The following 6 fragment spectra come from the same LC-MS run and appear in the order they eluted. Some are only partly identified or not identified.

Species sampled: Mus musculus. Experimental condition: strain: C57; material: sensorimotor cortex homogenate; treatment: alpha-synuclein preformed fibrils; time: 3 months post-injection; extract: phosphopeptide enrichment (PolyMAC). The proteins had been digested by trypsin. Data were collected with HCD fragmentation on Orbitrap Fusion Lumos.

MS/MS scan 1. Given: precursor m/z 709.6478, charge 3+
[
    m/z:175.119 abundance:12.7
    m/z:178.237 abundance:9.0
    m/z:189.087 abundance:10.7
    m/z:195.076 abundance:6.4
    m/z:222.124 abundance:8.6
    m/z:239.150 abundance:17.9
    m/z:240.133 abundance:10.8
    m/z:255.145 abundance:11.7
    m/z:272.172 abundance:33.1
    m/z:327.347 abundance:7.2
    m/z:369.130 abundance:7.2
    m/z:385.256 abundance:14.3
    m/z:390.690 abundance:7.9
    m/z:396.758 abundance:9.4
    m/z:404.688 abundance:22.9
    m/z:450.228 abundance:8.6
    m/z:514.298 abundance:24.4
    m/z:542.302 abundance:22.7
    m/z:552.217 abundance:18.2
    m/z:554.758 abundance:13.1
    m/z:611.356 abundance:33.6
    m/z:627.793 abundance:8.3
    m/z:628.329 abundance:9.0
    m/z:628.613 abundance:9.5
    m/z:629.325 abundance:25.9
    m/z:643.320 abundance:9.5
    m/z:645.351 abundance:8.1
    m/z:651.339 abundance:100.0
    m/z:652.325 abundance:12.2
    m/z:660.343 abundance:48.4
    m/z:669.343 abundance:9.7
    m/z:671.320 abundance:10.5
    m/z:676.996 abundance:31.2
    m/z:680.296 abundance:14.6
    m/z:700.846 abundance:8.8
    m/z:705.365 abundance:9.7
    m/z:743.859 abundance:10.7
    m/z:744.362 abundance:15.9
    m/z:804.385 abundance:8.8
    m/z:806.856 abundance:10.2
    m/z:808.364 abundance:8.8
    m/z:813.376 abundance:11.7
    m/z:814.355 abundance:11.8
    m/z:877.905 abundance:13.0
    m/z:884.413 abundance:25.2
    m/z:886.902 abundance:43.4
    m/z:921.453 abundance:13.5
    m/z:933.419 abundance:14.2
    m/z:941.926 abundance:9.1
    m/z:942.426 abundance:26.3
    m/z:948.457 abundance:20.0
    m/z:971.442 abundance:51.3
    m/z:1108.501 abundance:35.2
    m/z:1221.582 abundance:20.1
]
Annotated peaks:
971.442,y9-98
886.902,y17-98^2
1108.501,y10-98
272.172,y2
629.325,y5
884.413,y8-98
514.298,y4
404.688,b8^2
1221.582,y11-98
239.150,b2-18
744.362,y13-98^2+i
385.256,y3
921.453,b9
554.758,y10-98^2
175.119,y1
255.145,y2-17
813.376,y7-98
240.133,b2-17
743.859,y13-98^2
808.364,b8
Putative IDs: {"KQGGGDHQIHSAS[Phospho]DDEIPR": "95%"}
Mods: phosphorylation on S13
Mass error: +1.8 ppm
Neutral mass: 2125.922 Da
Stretches of unproven order: K1-Q8, H10-D14

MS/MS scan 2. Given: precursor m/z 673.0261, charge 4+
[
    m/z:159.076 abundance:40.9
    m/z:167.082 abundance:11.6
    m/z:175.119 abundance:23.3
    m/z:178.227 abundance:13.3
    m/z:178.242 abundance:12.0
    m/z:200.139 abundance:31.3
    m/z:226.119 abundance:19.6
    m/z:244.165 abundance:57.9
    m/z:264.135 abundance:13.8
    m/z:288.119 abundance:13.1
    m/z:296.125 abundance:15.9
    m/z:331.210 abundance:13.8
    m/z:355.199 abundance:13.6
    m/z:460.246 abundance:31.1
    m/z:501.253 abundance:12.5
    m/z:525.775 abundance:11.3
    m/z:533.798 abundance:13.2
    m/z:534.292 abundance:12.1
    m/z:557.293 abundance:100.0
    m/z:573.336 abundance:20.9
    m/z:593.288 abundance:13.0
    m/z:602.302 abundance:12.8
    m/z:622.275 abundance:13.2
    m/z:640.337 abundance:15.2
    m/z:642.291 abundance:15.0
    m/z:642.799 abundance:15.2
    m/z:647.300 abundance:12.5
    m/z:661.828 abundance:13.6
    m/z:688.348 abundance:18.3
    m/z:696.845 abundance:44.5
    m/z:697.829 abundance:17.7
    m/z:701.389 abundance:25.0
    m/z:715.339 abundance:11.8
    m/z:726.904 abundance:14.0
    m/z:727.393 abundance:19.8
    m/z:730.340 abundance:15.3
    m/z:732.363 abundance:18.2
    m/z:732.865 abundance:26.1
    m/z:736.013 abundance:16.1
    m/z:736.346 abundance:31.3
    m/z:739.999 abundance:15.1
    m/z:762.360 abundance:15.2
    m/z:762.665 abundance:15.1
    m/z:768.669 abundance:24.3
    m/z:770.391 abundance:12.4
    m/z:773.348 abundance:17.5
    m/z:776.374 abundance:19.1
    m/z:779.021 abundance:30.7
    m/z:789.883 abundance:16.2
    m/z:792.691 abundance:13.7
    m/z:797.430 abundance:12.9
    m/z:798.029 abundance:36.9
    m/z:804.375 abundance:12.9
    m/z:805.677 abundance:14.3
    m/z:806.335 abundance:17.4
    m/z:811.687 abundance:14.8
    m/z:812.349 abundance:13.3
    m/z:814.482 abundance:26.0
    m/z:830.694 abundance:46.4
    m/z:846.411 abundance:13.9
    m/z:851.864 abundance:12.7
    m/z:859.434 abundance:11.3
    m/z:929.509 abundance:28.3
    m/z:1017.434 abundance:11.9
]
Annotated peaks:
696.845,y13-98^2
159.076,b2
460.246,y4
929.509,y8
732.865,y14-98^2+i
814.482,y7
701.389,y6
175.119,y1
573.336,y5
732.363,y14-98^2
789.883,y15-98^2
331.210,y3
288.119,b3
Putative IDs: {"TGESARS[Phospho]EDDAAS[Phospho]GEHDIQIEGVR": "55%", "TGES[Phospho]ARSEDDAAS[Phospho]GEHDIQIEGVR": "45%"}
Too few site-determining ions to place the modification firmly.
Source protein: Synaptic vesicle 2-related protein (Svop, Q8BFT9)
Location: 19-42
Protein's organism: Mus musculus
Neutral mass: 2688.075 Da

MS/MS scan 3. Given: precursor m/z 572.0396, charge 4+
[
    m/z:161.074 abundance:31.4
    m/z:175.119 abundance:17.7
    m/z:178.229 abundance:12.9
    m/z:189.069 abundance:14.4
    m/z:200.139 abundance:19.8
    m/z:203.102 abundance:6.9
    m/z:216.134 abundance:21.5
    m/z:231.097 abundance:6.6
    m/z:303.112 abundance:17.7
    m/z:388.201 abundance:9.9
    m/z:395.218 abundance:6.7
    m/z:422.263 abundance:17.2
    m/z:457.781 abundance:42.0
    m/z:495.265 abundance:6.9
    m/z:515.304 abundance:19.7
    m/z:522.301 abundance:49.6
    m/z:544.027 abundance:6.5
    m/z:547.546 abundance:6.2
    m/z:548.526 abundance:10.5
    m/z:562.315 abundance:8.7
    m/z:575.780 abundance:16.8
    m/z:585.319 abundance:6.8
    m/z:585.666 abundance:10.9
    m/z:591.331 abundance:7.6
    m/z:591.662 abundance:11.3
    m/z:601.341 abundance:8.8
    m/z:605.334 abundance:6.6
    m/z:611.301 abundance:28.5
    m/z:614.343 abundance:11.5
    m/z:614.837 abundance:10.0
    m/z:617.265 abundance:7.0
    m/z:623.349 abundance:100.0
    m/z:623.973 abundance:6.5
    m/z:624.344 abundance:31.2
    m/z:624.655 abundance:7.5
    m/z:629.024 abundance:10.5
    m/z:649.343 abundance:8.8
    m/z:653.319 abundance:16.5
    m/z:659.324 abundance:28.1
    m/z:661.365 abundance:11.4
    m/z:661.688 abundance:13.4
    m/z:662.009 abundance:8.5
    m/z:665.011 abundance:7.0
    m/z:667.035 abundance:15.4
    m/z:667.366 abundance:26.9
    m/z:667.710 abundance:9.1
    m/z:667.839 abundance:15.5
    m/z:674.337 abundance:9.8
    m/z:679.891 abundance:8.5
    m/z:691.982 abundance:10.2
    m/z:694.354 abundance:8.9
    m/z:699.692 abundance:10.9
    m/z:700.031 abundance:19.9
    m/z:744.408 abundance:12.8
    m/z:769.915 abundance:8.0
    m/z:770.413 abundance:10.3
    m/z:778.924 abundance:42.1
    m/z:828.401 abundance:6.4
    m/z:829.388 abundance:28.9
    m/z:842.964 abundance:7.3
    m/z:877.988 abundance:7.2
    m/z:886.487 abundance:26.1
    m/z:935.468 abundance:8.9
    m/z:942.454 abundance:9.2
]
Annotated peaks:
623.349,y11^2
522.301,y9^2
778.924,y14-98^2
457.781,y8^2
161.074,a2
829.388,b8-98
886.487,y16-98^2
216.134,int SK
700.031,y18^3+i
515.304,y4
175.119,y1
303.112,b3
422.263,y7^2
189.069,b2
744.408,y13^2
614.343,y11-18^2
699.692,y18^3
614.837,y11-17^2
935.468,y16^2
679.891,y12^2
842.964,y15-98^2
203.102,int TT
231.097,int TE
547.546,precursor-98^4
Putative IDs: {"GMNISKS[Phospho]EITTEASLKPSRR": "95%"}
Mods: phosphorylation on S7
Mass error: +2.0 ppm
Source protein: Anoctamin-3 (Ano3, A2AHL1)
Location: 16-35
Protein's organism: Mus musculus
Neutral mass: 2284.129 Da
Stretches of unproven order: G1-M2, S5-S7, S14-K16, P17-R19

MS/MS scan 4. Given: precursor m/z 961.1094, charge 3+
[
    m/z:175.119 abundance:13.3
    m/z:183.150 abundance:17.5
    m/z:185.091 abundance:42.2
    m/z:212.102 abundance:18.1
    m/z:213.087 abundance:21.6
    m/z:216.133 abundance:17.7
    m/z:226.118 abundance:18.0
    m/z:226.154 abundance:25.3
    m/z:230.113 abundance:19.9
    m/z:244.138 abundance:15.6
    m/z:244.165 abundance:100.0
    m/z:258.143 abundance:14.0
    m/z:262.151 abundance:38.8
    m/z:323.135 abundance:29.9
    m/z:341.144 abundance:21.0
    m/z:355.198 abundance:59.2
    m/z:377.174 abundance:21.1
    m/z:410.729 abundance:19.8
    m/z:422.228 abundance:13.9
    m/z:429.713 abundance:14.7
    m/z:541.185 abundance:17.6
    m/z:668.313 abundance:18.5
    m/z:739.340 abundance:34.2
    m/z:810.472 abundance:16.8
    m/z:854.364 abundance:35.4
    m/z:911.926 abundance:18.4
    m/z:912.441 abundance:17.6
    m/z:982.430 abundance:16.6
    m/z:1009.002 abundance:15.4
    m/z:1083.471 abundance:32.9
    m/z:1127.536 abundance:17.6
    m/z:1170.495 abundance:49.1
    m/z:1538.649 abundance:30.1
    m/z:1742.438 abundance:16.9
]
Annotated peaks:
1170.495,y10
185.091,b2-98
262.151,y2
854.364,y7
739.340,y6
1083.471,y9
377.174,y3
668.313,y5
810.472,b8-98
982.430,y8
244.138,y2-18
175.119,y1
Putative IDs: {"T[Phospho]TSKPLISVTAQSSTESTQDAYQDSR": "25%", "TT[Phospho]SKPLISVTAQSSTESTQDAYQDSR": "15%", "TTS[Phospho]KPLISVTAQSSTESTQDAYQDSR": "15%", "TTSKPLIS[Phospho]VTAQSSTESTQDAYQDSR": "15%", "something else": "30%"}
Too few site-determining ions to place the modification firmly.
Neutral mass: 2880.306 Da

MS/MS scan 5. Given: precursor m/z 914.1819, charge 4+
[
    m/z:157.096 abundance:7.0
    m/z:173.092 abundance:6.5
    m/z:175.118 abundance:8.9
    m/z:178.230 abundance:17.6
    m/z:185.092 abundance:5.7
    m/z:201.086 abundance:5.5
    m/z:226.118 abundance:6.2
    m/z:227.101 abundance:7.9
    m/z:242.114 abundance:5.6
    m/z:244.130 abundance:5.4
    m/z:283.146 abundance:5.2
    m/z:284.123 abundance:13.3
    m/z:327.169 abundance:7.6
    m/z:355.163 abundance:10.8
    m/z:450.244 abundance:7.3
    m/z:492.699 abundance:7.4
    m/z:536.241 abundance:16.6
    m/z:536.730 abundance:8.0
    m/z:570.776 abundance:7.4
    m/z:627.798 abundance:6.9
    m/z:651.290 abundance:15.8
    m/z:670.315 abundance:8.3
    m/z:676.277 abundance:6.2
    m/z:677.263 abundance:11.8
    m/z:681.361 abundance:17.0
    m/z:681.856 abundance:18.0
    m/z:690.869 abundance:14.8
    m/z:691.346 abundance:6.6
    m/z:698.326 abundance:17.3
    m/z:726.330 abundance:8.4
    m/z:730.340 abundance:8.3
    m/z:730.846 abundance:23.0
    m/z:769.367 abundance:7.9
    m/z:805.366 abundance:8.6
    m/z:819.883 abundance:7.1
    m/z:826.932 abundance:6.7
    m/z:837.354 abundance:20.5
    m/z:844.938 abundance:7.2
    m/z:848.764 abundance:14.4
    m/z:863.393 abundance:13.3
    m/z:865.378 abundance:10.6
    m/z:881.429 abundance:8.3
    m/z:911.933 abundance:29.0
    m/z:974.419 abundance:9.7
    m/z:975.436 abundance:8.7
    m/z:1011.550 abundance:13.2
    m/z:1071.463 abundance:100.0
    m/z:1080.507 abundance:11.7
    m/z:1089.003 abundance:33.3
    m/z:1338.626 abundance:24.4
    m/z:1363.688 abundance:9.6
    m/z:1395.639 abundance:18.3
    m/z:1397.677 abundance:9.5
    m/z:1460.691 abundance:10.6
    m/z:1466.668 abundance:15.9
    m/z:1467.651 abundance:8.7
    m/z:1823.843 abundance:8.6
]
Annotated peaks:
1071.463,y10
1089.003,y23^2
911.933,y19^2
1338.626,y13
730.846,b13-17^2
837.354,y8
1395.639,y14
698.326,y14^2
536.241,y10^2
1466.668,y15
651.290,y6
863.393,y18^2
284.123,int PEG
677.263,b5-17
1080.507,y23-17^2
355.163,b9^3
1460.691,b13-17
974.419,y9
175.118,y1
805.366,b6-17
726.330,y23^3
730.340,b13-18^2
769.367,y16^2
227.101,int PE
819.883,y17^2
157.096,int PS-28
173.092,int TA
676.277,b5-18
226.118,int GAP
185.092,int PS
242.114,int GPS
244.130,int TAA
Putative IDs: {"QRS[Phospho]LEKGPSLSVDPEGAPSTAAGPGLPHGEGSTAC[Carbamidomethyl]R": "80%", "something else": "20%"}
Neutral mass: 3652.698 Da

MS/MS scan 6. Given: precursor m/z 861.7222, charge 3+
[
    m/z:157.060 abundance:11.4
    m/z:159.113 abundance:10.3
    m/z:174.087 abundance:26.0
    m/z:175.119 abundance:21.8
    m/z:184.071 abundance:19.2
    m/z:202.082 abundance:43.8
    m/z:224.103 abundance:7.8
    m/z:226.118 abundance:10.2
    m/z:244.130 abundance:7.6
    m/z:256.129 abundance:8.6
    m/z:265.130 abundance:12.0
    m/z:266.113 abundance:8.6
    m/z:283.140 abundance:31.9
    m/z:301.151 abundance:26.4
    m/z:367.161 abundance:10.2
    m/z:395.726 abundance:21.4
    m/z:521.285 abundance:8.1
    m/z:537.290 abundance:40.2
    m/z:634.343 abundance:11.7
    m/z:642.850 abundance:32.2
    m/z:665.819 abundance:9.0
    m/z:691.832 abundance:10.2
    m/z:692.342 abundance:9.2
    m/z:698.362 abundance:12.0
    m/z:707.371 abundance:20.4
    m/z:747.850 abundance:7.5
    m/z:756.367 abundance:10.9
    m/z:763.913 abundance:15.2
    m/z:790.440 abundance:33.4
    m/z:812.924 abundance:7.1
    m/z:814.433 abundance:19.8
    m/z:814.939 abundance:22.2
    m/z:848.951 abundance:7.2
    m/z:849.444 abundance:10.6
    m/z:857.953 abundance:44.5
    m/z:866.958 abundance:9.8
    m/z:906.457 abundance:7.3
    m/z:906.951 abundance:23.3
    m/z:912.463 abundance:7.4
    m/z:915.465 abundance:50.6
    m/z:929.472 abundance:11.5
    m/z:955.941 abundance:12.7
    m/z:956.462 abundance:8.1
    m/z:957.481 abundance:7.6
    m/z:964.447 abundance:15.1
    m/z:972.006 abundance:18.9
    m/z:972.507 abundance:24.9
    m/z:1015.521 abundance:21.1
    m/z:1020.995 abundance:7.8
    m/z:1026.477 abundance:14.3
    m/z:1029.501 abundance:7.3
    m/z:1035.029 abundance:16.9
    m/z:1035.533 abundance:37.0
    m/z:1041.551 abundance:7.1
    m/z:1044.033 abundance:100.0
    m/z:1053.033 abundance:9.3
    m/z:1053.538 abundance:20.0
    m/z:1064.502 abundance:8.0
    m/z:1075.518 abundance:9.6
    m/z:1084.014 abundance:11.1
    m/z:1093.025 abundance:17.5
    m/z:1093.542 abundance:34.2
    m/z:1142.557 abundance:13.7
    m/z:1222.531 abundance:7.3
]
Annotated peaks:
202.082,b2
537.290,y4
790.440,y6
283.140,b3-18
301.151,b3
174.087,a2
906.951,y16-98^2
175.119,y1
395.726,y6^2
184.071,b2-18
1093.025,y20-98^2
964.447,y17-98^2
1026.477,y8-98
1142.557,y21-98^2
955.941,y16^2
756.367,y13-98^2
226.118,int SVG-18
691.832,y12-98^2
956.462,b10-18
1064.502,y19-98^2
1020.995,y18-98^2
244.130,int SVG
Putative IDs: {"NSVGSLDSTIEGSVIS[Phospho]S[Phospho]PRPHQR": "60%", "NSVGSLDSTIEGS[Phospho]VISS[Phospho]PRPHQR": "35%"}
Too few site-determining ions to place the modification firmly.
Source protein: IQ motif and SEC7 domain-containing protein 2 (Iqsec2, Q5DU25)
Location: 1147-1169
Protein's organism: Mus musculus
Neutral mass: 2582.145 Da